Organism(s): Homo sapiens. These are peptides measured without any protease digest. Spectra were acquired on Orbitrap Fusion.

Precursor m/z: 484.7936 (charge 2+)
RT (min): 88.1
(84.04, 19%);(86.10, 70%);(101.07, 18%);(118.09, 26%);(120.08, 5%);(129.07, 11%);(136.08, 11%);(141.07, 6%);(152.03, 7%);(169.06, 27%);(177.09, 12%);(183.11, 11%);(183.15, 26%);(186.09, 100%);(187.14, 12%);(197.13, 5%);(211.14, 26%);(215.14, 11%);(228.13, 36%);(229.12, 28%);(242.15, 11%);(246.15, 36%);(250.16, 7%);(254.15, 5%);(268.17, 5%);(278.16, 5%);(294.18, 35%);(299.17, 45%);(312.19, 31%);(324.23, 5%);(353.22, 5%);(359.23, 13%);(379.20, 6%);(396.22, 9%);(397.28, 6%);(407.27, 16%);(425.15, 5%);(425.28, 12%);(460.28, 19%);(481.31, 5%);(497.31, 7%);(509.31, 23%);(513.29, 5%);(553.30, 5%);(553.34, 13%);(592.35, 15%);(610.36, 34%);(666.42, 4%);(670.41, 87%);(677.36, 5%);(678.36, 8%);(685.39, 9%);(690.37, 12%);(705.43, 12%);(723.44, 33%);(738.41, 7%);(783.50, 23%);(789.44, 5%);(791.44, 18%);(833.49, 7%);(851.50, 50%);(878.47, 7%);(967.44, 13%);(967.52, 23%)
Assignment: GQLPITIQV (0.99)
Modified residues: none; Elemental formula: C44H77N11O13; Calculated mass: 967.5702 Da; Error: +2.5 ppm; Explained intensity: 79%; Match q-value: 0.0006; Protein: Plexin-D1 (PLXND1, Q9Y4D7); Measured neutral mass: 967.573 Da
What each peak is:
(84.04, 19%) immonium Q-NH3;(86.10, 70%) immonium L/I;(101.07, 18%) immonium Q;(118.09, 26%) y(1);(120.08, 5%) none;(129.07, 11%) none;(136.08, 11%) none;(141.07, 6%) none;(152.03, 7%) none;(169.06, 27%) b(2)-NH3;(177.09, 12%) none;(183.11, 11%) none;(183.15, 26%) internal LP-CO;(186.09, 100%) b(2);(187.14, 12%) internal IT-CO;(197.13, 5%) internal IT-H2O;(211.14, 26%) internal LP;(215.14, 11%) internal IT;(228.13, 36%) y(2)-H2O;(229.12, 28%) y(2)-NH3;(242.15, 11%) internal QL;(246.15, 36%) y(2);(250.16, 7%) none;(254.15, 5%) none;(268.17, 5%) none;(278.16, 5%) none;(294.18, 35%) internal PIT-H2O;(299.17, 45%) b(3);(312.19, 31%) internal PIT;(324.23, 5%) internal LPI;(353.22, 5%) none;(359.23, 13%) y(3);(379.20, 6%) b(4)-NH3;(396.22, 9%) b(4);(397.28, 6%) none;(407.27, 16%) none;(425.15, 5%) none;(425.28, 12%) internal LPIT;(460.28, 19%) y(4);(481.31, 5%) a(5);(497.31, 7%) none;(509.31, 23%) b(5);(513.29, 5%) none;(553.30, 5%) none;(553.34, 13%) internal PITIQ;(592.35, 15%) b(6)-H2O;(610.36, 34%) b(6);(666.42, 4%) none;(670.41, 87%) y(6);(677.36, 5%) none;(678.36, 8%) none;(685.39, 9%) none;(690.37, 12%) none;(705.43, 12%) b(7)-H2O;(723.44, 33%) b(7);(738.41, 7%) none;(783.50, 23%) y(7);(789.44, 5%) none;(791.44, 18%) none;(833.49, 7%) b(8)-H2O;(851.50, 50%) b(8);(878.47, 7%) none;(967.44, 13%) none;(967.52, 23%) none